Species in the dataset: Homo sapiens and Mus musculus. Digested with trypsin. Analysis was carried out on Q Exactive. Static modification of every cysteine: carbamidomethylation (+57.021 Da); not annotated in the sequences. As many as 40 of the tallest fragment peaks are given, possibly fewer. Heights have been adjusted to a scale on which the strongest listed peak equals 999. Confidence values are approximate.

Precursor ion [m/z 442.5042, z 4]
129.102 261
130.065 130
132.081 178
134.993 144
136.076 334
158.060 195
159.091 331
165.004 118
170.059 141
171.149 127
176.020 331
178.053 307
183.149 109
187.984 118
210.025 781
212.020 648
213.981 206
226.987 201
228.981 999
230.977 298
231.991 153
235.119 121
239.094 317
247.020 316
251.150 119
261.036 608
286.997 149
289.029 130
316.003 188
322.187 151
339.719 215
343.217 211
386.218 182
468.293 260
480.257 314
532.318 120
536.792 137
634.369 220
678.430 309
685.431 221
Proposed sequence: WAGKKFEEIPIAHIK
P(correct): 60%
Could also be: none
Observed mass: 1765.988 Da
Peaks accounted for: y4 (468.293); y6 (678.430); y6(2+) (339.719); y1-H2O (129.102); imm(W) (159.091)